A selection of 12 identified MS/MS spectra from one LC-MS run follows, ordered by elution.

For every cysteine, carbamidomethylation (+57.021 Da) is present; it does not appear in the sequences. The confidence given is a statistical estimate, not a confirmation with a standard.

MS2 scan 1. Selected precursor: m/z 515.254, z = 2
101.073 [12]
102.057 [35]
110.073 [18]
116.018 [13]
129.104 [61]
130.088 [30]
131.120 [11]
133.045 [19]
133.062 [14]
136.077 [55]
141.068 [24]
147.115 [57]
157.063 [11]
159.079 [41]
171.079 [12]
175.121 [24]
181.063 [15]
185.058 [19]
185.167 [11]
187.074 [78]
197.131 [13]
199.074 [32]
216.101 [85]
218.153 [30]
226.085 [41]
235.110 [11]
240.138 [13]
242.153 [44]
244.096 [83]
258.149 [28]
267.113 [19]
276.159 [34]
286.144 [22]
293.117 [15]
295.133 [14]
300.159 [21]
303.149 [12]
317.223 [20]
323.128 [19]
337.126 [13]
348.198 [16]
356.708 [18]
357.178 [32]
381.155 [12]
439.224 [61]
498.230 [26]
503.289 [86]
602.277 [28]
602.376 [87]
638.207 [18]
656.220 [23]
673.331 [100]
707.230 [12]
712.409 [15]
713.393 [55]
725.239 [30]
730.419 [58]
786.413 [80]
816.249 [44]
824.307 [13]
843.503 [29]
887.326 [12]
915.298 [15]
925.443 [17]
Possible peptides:
- NELAYYEK 99%
Modifications: none
Order not fixed by the main ion series: N1-E2, A4-Y5
Assigned peaks: 102.057 immonium E, 129.104 y1-H2O, 130.088 y1-NH3, 136.077 immonium Y, 147.115 y1, 216.101 a2, 226.085 b2-H2O, 244.096 b2, 258.149 y2-H2O, 276.159 y2, 348.198 LAY internal, 357.178 b3, 439.224 y3, 673.331 y5, 786.413 y6

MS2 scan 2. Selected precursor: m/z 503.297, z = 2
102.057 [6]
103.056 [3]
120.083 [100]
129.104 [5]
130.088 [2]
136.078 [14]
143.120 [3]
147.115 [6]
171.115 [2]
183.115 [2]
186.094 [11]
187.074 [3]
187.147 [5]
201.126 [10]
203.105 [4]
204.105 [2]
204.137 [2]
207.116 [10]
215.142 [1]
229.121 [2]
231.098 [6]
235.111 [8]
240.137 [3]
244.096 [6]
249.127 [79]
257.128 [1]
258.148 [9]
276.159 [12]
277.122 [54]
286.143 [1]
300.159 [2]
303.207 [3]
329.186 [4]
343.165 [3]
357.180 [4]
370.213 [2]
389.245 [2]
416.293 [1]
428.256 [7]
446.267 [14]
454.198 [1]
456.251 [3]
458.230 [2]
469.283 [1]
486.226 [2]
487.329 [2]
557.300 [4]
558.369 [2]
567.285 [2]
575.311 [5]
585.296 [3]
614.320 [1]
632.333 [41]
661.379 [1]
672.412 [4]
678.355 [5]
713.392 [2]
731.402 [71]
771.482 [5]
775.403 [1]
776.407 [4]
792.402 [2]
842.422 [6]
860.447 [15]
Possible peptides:
- YAVNAAIVGK 90%
Modifications: none
Order not fixed by the main ion series: Y1-A2
Assigned peaks: 129.104 y1-H2O, 130.088 y1-NH3, 136.078 immonium Y, 147.115 y1, 204.137 y2, 207.116 a2, 235.111 b2, 303.207 y3, 416.293 y4, 487.329 y5, 558.369 y6, 672.412 y7, 771.482 y8
Another precursor seems to contribute: FEVGEGIEK (2+), giving 276.159 y2, 277.122 b2, 389.245 y3, 446.267 y4, 575.311 y5, 632.333 y6, 731.402 y7, 860.447 y8

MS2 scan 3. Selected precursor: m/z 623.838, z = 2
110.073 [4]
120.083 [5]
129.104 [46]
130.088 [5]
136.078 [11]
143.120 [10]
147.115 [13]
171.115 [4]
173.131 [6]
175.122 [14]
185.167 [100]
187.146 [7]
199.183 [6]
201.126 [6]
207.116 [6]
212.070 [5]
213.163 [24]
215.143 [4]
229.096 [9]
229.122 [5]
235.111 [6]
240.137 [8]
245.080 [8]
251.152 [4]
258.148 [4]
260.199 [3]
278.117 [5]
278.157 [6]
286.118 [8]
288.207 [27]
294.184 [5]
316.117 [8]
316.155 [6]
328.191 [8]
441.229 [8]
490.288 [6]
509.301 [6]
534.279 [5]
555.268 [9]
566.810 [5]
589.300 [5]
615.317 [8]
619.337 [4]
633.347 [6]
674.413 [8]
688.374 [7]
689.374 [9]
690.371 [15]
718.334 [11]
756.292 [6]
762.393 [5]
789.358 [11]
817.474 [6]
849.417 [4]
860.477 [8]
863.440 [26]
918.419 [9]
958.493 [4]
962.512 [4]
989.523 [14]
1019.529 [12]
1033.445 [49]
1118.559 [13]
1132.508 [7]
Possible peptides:
- KEEADALLAMR 90%
Modifications: none
Protein match: DNA polymerase III PolC-type (polC, A0AAW8RE42)
Order not fixed by the main ion series: A4-D5, A6-L7, L8-M10
Assigned peaks: 175.122 y1, 240.137 b2-H2O, 258.148 b2, 490.288 y4, 615.317 precursor-NH3++, 674.413 y6, 860.477 y8, 989.523 y9, 1118.559 y10
Another precursor seems to contribute: LVDEAYNYMK (2+), giving 147.115 y1, 213.163 b2, 278.157 y2, 328.191 b3, 555.268 y4, 718.334 y5, 918.419 y7, 1033.445 y8, 1132.508 y9

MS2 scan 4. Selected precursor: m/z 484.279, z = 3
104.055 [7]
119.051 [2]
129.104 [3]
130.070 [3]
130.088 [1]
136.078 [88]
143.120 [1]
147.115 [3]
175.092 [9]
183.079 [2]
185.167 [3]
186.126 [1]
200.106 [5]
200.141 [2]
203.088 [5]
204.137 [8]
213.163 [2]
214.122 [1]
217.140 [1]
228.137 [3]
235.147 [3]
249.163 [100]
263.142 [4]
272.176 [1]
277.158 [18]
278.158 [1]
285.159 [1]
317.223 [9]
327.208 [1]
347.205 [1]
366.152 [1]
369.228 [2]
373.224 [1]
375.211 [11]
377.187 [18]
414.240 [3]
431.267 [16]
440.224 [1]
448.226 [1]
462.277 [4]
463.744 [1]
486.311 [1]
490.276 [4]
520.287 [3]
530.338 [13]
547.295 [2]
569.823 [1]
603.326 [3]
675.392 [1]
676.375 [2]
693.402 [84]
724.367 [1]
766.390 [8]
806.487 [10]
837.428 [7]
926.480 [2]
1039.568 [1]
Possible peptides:
- AQLVIDTSHLTPR 90%
Modifications: none
Order not fixed by the main ion series: A1-Q2, D6-H9, P12-R13
Assigned peaks: 183.079 b2-NH3, 200.106 b2, 235.147 y4-NH3++, 272.176 y2, 373.224 y3, 463.744 y8++, 486.311 y4, 520.287 y9++, 569.823 y10++, 926.480 y8, 1039.568 y9
Another precursor seems to contribute: MAYLDPMK (2+), giving 147.115 y1, 203.088 b2, 278.158 y2, 366.152 b3, 375.211 y3, 603.326 y5, 766.390 y6, 837.428 y7

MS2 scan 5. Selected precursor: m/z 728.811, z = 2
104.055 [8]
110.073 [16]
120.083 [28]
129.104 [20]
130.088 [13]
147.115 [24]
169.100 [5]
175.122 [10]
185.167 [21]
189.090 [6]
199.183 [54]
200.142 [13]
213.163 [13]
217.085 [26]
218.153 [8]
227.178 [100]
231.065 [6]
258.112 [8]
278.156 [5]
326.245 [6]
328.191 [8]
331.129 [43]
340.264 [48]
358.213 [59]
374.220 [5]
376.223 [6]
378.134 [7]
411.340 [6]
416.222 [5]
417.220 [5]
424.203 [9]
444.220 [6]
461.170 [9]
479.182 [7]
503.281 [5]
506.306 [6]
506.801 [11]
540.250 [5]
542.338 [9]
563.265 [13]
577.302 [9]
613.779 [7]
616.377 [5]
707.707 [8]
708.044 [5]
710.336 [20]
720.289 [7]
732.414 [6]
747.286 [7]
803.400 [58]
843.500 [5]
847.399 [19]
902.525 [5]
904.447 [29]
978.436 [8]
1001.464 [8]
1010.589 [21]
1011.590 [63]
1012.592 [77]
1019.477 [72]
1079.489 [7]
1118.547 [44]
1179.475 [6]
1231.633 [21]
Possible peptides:
- DDFTMHFGNNMK 99%
Modifications: none
Order not fixed by the main ion series: G8-N10
Assigned peaks: 104.055 immonium M, 110.073 immonium H, 120.083 immonium F, 129.104 y1-H2O, 130.088 y1-NH3, 147.115 y1, 231.065 b2, 278.156 y2, 378.134 b3, 424.203 y7++, 461.170 b4-H2O, 479.182 b4, 540.250 y9++, 563.265 y5, 613.779 y10++, 710.336 y6, 720.289 precursor-NH3++, 747.286 b6, 847.399 y7, 978.436 y8, 1079.489 y9, 1179.475 b10

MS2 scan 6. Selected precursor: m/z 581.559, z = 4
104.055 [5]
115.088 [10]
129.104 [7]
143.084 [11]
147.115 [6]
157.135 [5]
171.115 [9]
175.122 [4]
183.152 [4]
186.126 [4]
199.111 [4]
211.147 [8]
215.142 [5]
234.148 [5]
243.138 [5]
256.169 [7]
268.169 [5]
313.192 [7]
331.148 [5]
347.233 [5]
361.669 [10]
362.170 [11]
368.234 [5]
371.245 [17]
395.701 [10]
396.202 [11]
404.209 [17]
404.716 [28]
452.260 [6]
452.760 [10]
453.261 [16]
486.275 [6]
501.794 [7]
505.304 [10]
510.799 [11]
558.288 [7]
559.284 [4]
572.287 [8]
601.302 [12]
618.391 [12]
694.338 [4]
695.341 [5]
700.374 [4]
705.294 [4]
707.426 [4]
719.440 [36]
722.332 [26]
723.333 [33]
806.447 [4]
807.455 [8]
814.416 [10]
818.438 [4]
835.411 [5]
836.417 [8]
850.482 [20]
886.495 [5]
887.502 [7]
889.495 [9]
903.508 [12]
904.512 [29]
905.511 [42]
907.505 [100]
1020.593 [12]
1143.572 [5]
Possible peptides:
- DKEKEEELAAPIGVNVDDPVR 90%
Modifications: none
Order not fixed by the main ion series: D1-A10, P11-V14, P19-V20
Assigned peaks: 175.122 y1, 186.126 y3++, 371.245 y3, 486.275 y4, 572.287 b10++, 601.302 y5, 700.374 y6, 814.416 y7, 1143.572 b10
Another precursor seems to contribute: AAIGMTLTGTVK (2+), giving 143.084 b2, 147.115 y1, 256.169 b3, 313.192 b4, 347.233 y3, 505.304 y5, 618.391 y6, 719.440 y7, 850.482 y8, 907.505 y9, 1020.593 y10

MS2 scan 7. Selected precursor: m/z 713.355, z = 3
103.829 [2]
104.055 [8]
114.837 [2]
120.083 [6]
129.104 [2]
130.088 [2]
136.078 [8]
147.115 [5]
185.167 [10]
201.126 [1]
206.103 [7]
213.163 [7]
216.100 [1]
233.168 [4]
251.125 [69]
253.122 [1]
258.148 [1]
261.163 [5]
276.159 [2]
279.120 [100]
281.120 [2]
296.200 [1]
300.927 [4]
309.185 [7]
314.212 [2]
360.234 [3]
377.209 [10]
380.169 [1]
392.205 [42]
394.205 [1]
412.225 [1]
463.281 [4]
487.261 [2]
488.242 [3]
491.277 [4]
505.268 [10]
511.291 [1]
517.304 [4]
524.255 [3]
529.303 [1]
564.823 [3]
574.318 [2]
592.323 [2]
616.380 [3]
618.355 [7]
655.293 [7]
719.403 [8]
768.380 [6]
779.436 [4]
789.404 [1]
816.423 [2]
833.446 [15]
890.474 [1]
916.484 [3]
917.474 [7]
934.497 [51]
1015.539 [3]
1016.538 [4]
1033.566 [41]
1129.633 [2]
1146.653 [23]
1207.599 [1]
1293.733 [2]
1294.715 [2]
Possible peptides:
- HVDTAMIYGNEQYVGEALK 90%
Modifications: none
Order not fixed by the main ion series: H1-A5, G9-Q12, G15-L18
Assigned peaks: 104.055 immonium M, 129.104 y1-H2O, 130.088 y1-NH3, 136.078 immonium Y, 147.115 y1, 314.212 y3-NH3, 517.304 y5, 524.255 b5, 616.380 y6, 655.293 b6, 768.380 b7, 779.436 y7, 890.474 y8-NH3, 1207.599 y11
Another precursor seems to contribute: MFIVTNTIQTEK (2+), giving 276.159 y2, 279.120 b2, 377.209 y3, 392.205 b3, 491.277 b4, 505.268 y4, 592.323 b5, 618.355 y5, 719.403 y6, 833.446 y7, 934.497 y8, 1033.566 y9, 1146.653 y10

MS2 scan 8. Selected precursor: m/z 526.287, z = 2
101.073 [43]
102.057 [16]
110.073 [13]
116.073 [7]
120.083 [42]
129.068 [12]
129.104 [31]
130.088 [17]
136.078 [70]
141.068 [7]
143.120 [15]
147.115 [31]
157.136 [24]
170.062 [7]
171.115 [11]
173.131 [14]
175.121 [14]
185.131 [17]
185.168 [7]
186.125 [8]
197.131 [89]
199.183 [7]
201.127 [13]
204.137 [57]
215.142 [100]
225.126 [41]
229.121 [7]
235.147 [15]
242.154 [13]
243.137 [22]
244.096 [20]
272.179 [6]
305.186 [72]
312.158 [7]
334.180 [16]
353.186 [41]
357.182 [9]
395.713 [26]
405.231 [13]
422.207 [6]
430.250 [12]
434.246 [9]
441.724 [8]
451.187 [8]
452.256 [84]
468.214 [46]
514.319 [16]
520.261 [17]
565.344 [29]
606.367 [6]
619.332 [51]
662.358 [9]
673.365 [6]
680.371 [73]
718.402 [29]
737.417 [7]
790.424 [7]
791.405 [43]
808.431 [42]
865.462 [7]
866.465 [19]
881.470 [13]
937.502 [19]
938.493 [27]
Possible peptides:
- LGYVVDMVR 90%
Modifications: none
Protein match: Lipoprotein signal peptidase (lspA, A0A2R8A054)
Order not fixed by the main ion series: M7-V8
Assigned peaks: 136.078 immonium Y, 143.120 a2, 171.115 b2, 175.121 y1, 334.180 b3, 405.231 y3, 520.261 y4, 619.332 y5, 718.402 y6, 881.470 y7, 938.493 y8
Another precursor seems to contribute: ELQDIFTGK (2+), giving 147.115 y1, 204.137 y2, 243.137 b2, 305.186 y3, 452.256 y4, 565.344 y5, 680.371 y6, 808.431 y7

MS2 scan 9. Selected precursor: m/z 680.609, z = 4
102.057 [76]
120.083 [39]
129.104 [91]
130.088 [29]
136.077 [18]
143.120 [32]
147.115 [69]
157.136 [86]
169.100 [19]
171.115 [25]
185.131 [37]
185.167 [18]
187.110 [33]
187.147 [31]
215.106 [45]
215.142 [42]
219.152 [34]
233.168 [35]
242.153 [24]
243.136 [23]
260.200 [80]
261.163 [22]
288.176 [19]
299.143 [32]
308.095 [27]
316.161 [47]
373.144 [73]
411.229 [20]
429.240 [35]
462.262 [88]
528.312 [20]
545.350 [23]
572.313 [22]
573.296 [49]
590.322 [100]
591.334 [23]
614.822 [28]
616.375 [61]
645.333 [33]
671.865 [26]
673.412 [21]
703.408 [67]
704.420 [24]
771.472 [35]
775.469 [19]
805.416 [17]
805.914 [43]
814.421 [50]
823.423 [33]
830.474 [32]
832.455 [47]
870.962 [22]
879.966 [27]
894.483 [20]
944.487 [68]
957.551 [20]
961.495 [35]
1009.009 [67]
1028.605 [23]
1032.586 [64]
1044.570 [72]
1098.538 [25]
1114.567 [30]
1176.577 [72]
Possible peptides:
- VDTIVISTQHHPDTTLEELQSDIK 90%
Modifications: none
Protein match: S-adenosylmethionine synthase (metK, A0AAW8RH45)
Order not fixed by the main ion series: V1-D2, T3-I4, I6-T15, S21-D22
Assigned peaks: 102.057 immonium E, 129.104 y1-H2O, 130.088 y1-NH3, 147.115 y1, 187.110 a2, 215.106 b2, 260.200 y2, 411.229 b4-H2O, 429.240 b4, 462.262 y4, 528.312 b5, 572.313 y5-H2O, 573.296 y5-NH3, 590.322 y5, 703.408 y6, 814.421 b15-H2O++, 823.423 b15++, 832.455 y7, 870.962 b16-H2O++, 879.966 b16++, 944.487 b17++, 961.495 y8, 1009.009 b18++

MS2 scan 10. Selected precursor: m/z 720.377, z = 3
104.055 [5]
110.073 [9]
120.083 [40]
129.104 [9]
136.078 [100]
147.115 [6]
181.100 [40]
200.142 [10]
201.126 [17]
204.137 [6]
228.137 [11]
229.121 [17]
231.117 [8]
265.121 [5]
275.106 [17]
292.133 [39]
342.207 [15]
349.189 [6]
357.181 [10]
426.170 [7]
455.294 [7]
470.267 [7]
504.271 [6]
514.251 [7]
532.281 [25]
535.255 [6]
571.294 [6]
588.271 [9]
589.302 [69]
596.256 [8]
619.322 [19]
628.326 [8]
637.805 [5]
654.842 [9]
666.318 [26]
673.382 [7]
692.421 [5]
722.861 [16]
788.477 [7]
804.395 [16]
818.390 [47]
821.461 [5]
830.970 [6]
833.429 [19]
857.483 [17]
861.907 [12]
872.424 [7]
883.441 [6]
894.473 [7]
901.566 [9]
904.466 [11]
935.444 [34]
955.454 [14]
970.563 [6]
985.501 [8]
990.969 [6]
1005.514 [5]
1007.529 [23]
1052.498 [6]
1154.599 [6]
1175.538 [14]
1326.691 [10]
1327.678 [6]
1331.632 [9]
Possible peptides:
- ISLHIQEGEFTAIMGPSGSGK 99%
Modifications: none
Protein match: ABC transporter ATP-binding protein (CKN69_05955, A0A4R9CIH6)
Order not fixed by the main ion series: I1-S2, L3-Q6, G8-E9, I13-M14, P16-S19
Assigned peaks: 104.055 immonium M, 110.073 immonium H, 120.083 immonium F, 129.104 y1-H2O, 147.115 y1, 201.126 b2, 204.137 y2, 504.271 b9++, 532.281 y6, 571.294 y7-H2O, 589.302 y7, 619.322 b11-H2O++, 628.326 b11++, 654.842 b12-H2O++, 692.421 b6, 821.461 b7, 833.429 y9, 904.466 y10, 1005.514 y11, 1007.529 b9, 1154.599 b10, 1326.691 b12
Another precursor seems to contribute: YQFDYLGVGYHPWGESSR (3+), giving 292.133 b2, 349.189 y3, 535.255 y5, 818.390 y7, 955.454 y8, 1175.538 y10, 1331.632 y12

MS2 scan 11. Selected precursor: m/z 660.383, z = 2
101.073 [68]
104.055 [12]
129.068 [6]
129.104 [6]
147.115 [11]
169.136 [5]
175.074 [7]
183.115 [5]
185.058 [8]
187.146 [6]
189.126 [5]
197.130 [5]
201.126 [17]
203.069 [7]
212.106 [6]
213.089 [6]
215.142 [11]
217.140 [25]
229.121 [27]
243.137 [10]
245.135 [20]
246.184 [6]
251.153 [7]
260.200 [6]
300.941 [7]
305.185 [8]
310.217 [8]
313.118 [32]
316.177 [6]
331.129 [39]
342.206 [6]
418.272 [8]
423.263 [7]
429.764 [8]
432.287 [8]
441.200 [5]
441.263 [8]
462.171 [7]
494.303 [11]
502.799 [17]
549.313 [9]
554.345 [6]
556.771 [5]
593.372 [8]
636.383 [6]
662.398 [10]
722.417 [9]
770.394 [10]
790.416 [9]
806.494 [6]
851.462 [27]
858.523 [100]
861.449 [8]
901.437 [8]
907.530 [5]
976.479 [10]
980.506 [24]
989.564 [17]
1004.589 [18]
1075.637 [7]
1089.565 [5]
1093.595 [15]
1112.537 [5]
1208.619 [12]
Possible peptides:
- MLAPTGIGVLYGK 90%
Modifications: none
Order not fixed by the main ion series: M1-L2, G6-I7, G8-G12
Assigned peaks: 104.055 immonium M, 129.104 y1-H2O, 147.115 y1, 217.140 a2, 245.135 b2, 316.177 b3, 502.799 y10++, 636.383 y6, 806.494 y8, 907.530 y9, 1004.589 y10, 1075.637 y11
Another precursor seems to contribute: LDLEEEVAYIK (2+), giving 229.121 b2, 260.200 y2, 342.206 b3, 423.263 y3, 494.303 y4, 593.372 y5, 722.417 y6, 851.462 y7, 980.506 y8, 1093.595 y9, 1208.619 y10

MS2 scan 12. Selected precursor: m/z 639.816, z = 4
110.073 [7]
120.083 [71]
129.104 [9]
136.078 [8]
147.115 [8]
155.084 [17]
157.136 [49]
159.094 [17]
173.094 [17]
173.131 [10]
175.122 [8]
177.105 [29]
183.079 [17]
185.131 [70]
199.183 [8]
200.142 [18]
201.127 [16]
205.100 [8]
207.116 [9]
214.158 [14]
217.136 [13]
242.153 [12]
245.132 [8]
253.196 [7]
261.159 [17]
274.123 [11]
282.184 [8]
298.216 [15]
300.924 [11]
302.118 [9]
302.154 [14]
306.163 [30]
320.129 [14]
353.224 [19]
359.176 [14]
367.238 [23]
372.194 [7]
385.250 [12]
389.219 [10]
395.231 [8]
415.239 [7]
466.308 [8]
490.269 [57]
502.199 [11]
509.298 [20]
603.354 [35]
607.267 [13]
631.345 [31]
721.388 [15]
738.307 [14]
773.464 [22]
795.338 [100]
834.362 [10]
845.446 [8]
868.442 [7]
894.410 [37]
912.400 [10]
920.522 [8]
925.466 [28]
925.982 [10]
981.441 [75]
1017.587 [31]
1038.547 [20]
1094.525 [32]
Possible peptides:
- EAGFDWAEDMHHIPFGLITQGGK 90%
Modifications: none
Protein match: Arginine--tRNA ligase (argS, A0AAW8RDA5)
Order not fixed by the main ion series: E1-W6, A7-I13, P14-F15, G16-L17
Assigned peaks: 110.073 immonium H, 120.083 immonium F, 129.104 y1-H2O, 147.115 y1, 159.094 immonium W, 173.094 a2, 183.079 b2-H2O, 261.159 y3, 302.154 PFG internal, 320.129 GFD internal, 372.194 y4-NH3, 389.219 y4, 415.239 IPFG internal, 490.269 y5, 502.199 b5-H2O, 509.298 y10++, 603.354 y6, 773.464 y8, 925.982 y17++, 1017.587 y10
Another precursor seems to contribute: ALLSVGMWDMR (2+), giving 175.122 y1, 185.131 b2, 298.216 b3, 306.163 y2, 385.250 b4, 795.338 y6, 894.410 y7, 981.441 y8, 1094.525 y9

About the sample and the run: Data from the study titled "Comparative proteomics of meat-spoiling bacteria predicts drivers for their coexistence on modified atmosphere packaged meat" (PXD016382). Recorded for this sample: material: bacterial cells; medium: meat simulation medium; time: exponential growth phase. Proteins were proteolysed with trypsin. Data were collected with HCD fragmentation on Q Exactive HF-X.